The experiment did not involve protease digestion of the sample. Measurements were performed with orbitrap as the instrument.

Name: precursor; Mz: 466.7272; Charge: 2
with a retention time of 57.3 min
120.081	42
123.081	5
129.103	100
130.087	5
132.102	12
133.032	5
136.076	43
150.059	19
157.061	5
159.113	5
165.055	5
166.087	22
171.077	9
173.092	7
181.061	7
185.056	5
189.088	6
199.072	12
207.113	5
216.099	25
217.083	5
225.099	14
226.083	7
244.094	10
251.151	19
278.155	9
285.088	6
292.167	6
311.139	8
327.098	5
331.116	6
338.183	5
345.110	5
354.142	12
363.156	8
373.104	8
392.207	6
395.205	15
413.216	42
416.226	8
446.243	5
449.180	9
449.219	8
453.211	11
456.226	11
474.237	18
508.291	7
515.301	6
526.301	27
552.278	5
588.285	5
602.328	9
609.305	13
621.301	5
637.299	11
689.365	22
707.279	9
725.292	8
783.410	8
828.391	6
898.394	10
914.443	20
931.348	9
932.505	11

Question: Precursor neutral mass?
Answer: 931.440 Da, obtained as 2 × (m/z − 1.00728).

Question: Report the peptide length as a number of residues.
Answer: 8 amino acid residues.

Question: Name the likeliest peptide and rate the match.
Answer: NEYIHSGL, very strong

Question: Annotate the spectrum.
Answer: imm. Y = 136.076, y4 = 413.216, y5 = 526.301, a2 = 216.099, y6 = 689.365, y4-H2O = 395.205, y1 = 132.102, b2 = 244.094, y5-H2O = 508.291, b2-H2O = 226.083, y4++ = 207.113, internal IHS = 338.183

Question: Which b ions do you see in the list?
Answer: b2.

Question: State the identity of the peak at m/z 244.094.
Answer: At m/z 244.094 the ion is b2, which denotes the first 2 residues (NE), charge 1+.

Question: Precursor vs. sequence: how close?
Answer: The calculated m/z comes out at 466.7272, for an error of -0.1 ppm.

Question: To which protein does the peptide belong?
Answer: ETS domain-containing protein Elk-3 (ELK3, P41970), residues 135 to 142.